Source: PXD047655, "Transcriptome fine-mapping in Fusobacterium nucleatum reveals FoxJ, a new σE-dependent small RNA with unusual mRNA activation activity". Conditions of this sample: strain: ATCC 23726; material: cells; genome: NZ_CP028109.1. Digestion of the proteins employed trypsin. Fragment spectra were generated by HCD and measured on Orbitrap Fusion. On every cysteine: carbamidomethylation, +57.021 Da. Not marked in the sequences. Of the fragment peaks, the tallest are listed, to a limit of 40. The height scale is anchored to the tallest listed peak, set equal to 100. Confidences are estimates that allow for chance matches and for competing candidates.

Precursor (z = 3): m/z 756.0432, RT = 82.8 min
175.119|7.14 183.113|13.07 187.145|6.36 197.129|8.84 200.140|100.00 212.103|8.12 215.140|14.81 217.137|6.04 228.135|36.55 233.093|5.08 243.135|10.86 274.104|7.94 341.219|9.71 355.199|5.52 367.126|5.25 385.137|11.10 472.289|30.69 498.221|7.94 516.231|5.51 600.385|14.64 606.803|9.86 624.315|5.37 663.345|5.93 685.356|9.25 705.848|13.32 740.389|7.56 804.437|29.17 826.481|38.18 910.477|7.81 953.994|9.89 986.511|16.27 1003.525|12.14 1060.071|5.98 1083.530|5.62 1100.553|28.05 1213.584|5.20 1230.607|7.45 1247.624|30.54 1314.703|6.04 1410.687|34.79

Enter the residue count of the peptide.
19 amino acid residues.

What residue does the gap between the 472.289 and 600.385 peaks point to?
That is a gap of 128.096, so it matches lysine (K) (residue mass 128.095).

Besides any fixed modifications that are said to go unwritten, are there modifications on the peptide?
No, there is none to report.

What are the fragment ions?
  175.119 y1+
  472.289 y4+
  600.385 y5+
  826.481 y7+
  986.511 y8+
  1100.553 y9+
  1247.624 y10+
  624.315 y10++
  1410.687 y11+
  705.848 y11++
  228.135 b2+
  341.219 b3+
  1083.530 y9-NH3+
  1230.607 y10-NH3+
  200.140 a2+
  187.145 internal-TI-CO
  197.129 internal-PV
  215.140 internal-TI
  243.135 internal-IE
  274.104 internal-GDT
  355.199 internal-PEK

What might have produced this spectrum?
NIIEGDTIYFNCPEKPVTR
Assignment confidence: 99%

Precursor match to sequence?
Error -1.0 ppm vs. calculated m/z 756.0439.

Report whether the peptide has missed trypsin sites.
Missed cleavages: none.